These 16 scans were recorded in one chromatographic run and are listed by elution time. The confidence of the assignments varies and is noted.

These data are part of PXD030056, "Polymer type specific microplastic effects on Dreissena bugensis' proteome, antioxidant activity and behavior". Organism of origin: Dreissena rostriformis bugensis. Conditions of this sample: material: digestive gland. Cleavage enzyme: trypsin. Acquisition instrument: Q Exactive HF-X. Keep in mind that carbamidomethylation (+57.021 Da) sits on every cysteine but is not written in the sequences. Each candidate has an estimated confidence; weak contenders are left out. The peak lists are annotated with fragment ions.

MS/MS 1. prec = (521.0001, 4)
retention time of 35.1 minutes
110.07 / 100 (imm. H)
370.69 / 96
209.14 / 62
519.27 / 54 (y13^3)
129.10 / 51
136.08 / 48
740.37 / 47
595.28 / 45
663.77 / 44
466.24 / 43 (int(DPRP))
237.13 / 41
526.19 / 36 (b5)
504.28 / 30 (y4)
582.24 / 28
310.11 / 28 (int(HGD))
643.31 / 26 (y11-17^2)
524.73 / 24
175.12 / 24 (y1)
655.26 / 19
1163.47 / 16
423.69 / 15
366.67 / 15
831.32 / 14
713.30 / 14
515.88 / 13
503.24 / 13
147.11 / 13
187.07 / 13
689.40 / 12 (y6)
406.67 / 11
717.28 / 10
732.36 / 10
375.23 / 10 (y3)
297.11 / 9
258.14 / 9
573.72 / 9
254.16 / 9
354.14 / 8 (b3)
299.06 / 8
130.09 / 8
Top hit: SEHGDPRPCLNEGKEVTR
Confidence: fairly confident, 90%
Close rivals: none close

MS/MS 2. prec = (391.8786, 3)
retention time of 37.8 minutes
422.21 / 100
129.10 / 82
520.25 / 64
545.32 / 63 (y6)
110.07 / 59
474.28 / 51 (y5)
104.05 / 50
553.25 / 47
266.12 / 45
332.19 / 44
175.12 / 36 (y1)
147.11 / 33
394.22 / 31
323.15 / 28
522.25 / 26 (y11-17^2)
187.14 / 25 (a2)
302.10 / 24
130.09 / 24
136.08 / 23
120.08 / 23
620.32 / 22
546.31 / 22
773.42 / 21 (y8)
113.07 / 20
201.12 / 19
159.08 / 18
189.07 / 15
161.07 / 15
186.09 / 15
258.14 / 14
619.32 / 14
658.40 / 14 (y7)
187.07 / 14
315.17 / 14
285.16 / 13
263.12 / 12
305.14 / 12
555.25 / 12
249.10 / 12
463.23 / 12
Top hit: LTGEDLAGGGKR
Confidence: fairly confident, 90%
Close rivals: none close

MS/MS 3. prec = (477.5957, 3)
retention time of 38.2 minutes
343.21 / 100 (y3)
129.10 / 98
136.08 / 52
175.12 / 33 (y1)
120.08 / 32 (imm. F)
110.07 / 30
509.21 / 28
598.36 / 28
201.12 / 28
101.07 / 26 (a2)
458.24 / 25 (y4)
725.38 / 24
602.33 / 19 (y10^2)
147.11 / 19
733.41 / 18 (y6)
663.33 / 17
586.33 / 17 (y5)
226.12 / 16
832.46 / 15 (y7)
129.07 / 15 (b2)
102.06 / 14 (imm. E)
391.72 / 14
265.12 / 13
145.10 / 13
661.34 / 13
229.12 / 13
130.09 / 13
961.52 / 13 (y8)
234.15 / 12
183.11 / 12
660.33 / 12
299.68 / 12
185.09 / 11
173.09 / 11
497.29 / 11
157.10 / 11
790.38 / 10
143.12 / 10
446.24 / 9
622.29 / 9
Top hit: GAVNKEVFKDPAR
Confidence: confident, 99%
Close rivals: none close

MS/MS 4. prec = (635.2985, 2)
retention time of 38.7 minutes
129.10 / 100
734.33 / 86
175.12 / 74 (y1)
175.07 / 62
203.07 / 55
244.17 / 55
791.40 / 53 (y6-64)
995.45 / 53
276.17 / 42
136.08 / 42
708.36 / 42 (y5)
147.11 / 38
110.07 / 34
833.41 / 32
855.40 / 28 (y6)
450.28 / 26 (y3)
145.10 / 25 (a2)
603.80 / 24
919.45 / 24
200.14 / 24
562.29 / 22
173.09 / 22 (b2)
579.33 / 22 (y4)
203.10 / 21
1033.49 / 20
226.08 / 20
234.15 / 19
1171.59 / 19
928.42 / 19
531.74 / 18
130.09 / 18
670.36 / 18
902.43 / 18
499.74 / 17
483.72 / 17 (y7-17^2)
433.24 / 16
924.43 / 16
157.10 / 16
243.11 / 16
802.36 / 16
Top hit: ATNQM[Oxidation]EEFKR
Confidence: confident, 99%
Close rivals: none close

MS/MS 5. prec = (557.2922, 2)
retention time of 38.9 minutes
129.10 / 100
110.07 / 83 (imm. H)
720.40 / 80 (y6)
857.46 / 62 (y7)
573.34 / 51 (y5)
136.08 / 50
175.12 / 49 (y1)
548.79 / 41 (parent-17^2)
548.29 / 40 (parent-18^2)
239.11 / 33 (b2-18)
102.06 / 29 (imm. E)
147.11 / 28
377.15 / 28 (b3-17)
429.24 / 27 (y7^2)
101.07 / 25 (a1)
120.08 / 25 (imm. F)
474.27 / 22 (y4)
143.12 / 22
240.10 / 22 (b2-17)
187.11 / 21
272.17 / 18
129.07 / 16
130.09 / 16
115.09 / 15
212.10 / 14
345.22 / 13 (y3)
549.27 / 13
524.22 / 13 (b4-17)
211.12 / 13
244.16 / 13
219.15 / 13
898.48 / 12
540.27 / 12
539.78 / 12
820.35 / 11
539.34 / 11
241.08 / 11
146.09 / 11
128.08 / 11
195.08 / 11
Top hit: QQHFVEVAR
Confidence: confident, 99%
Close rivals: none close

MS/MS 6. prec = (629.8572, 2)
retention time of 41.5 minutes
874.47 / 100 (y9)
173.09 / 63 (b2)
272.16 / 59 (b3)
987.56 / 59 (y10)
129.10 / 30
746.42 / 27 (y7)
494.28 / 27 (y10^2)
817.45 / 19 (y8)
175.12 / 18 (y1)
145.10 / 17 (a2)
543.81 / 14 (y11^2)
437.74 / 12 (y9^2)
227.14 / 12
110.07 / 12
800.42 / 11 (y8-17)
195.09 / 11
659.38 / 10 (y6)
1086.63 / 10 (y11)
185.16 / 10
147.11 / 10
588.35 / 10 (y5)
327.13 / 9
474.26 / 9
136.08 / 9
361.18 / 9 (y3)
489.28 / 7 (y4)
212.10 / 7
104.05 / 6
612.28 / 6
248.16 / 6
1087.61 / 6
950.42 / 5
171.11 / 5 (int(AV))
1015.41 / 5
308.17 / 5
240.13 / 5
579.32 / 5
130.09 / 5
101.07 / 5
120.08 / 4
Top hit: TAVLGASAVKGER
Confidence: confident, 99%
Close rivals: none close

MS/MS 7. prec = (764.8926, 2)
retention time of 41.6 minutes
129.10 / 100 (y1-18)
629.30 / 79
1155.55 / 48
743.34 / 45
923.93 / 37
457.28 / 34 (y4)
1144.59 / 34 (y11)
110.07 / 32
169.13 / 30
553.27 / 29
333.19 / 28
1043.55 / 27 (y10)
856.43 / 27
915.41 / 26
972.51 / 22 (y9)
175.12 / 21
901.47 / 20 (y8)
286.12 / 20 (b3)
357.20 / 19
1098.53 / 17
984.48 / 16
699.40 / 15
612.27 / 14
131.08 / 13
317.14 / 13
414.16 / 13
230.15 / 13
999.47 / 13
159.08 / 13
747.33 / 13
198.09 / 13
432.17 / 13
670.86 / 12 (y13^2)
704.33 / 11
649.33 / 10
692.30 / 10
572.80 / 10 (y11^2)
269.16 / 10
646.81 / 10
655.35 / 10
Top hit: MGPVTAASDNKPNVK
Confidence: confident, 99%
Close rivals: none close

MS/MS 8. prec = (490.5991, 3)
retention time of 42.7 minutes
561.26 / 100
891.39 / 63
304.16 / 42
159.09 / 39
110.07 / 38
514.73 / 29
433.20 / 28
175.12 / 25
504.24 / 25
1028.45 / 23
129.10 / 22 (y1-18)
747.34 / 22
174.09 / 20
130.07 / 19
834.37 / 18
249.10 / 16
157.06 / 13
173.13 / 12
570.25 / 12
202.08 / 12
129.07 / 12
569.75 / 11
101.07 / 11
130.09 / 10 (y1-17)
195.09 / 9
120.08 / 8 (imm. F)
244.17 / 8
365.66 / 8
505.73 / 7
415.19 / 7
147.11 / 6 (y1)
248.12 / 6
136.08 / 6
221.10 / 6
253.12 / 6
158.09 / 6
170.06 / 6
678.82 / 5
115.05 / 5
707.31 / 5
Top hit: TTVSDKVKDTTFK
Confidence: tentative, 60%
Close rivals: GGSQRENLRDPIK [doubtful, 10%]
More than one sequence is compatible with the scan.

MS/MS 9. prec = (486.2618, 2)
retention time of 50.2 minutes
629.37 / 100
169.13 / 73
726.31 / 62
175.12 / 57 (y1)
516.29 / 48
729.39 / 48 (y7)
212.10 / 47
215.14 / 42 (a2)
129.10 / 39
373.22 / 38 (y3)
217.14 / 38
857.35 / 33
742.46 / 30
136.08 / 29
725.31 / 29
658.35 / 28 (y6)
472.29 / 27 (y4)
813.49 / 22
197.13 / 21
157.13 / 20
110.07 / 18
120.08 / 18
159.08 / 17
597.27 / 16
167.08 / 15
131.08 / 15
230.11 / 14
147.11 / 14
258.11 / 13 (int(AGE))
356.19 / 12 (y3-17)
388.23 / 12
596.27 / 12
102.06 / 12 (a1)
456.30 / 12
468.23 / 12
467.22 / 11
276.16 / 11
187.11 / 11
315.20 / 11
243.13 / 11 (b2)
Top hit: ELAGEVPTR
Confidence: fairly confident, 90%
Close rivals: none close

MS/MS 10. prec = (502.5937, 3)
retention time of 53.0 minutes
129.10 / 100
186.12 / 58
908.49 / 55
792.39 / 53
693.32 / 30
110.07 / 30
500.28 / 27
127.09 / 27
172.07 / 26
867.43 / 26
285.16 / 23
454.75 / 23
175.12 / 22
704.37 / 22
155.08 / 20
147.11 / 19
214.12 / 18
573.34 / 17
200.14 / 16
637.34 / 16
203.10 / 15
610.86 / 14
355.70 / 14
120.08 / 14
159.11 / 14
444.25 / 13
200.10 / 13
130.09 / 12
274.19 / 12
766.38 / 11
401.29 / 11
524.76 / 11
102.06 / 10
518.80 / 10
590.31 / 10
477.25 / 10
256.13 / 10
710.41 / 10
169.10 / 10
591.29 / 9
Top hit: unidentified

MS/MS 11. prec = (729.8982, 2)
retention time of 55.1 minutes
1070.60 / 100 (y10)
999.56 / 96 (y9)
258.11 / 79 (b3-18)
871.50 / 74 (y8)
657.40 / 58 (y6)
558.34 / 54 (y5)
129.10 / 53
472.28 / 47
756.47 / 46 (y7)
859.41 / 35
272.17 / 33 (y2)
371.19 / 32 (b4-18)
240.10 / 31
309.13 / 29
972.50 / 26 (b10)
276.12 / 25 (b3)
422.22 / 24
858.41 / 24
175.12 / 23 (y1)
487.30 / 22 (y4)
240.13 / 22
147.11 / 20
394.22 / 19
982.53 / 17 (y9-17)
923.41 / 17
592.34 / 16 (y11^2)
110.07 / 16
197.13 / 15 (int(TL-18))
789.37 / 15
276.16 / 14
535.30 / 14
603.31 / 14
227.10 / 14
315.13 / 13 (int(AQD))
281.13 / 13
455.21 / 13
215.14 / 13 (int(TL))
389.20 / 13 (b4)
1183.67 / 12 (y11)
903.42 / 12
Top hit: SSTLAQDVVASKPR
Confidence: confident, 99%
Close rivals: none close

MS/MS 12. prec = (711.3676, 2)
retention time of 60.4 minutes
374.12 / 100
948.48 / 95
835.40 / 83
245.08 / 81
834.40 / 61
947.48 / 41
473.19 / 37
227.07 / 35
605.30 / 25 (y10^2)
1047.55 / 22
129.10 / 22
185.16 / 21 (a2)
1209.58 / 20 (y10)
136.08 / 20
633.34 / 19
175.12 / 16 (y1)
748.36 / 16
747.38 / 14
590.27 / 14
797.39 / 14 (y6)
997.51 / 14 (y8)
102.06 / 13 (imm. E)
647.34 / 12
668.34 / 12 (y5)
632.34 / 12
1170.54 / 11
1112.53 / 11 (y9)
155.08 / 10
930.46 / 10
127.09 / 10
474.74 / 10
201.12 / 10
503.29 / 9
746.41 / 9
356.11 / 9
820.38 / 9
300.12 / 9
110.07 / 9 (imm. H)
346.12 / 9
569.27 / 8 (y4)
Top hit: VLPDSLEVQHER
Confidence: fairly confident, 90%
Close rivals: none close

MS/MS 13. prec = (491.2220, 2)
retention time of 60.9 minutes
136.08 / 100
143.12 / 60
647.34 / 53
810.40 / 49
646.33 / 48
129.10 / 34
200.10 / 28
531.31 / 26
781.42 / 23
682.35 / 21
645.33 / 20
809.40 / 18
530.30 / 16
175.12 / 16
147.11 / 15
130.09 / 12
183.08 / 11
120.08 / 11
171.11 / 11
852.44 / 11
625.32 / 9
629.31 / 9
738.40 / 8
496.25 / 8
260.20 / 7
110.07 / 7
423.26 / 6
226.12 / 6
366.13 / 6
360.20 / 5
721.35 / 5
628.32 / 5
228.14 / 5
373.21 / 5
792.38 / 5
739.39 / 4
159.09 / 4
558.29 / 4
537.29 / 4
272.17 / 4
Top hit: unassigned

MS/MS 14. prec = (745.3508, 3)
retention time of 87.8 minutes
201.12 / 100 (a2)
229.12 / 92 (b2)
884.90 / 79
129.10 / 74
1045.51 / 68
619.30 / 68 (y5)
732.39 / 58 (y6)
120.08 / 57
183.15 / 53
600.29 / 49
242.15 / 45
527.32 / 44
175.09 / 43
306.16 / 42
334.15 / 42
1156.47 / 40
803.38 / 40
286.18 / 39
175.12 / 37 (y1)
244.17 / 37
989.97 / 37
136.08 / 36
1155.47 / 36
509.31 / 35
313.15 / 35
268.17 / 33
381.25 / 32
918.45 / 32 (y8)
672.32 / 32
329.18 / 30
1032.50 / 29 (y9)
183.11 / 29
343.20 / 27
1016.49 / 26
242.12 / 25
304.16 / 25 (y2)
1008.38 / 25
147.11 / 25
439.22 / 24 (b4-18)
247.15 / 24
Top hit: EVVEMLDKEENGELSVEER
Confidence: fairly confident, 90%
Close rivals: none close

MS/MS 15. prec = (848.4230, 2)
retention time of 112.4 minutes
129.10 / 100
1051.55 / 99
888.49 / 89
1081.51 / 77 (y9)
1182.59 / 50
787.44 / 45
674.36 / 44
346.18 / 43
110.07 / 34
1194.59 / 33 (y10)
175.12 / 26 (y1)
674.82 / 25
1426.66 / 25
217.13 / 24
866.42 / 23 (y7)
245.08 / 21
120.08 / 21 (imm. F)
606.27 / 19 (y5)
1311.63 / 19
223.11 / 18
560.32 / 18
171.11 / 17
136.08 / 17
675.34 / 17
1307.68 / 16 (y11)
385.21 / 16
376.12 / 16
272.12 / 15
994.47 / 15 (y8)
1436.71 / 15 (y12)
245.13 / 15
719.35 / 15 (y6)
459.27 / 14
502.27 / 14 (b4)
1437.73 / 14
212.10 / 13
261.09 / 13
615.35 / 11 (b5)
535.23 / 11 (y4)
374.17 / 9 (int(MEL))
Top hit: KMELISQFLAACER
Confidence: fairly confident, 90%
Close rivals: none close

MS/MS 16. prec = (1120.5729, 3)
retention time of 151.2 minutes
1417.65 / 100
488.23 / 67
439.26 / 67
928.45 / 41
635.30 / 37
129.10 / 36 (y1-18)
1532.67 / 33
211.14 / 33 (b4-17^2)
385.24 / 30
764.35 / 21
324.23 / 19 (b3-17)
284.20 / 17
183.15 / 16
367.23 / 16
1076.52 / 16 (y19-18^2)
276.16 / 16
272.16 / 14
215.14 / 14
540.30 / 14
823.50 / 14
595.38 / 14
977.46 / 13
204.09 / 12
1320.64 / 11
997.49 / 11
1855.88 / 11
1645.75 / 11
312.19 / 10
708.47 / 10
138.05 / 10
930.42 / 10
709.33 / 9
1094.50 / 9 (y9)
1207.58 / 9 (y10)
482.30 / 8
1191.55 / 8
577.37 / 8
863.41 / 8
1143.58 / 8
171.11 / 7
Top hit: IVKPPGEKPDEFESSISQALLELEM[Oxidation]NSDLK
Confidence: tentative, 60%
Close rivals: none close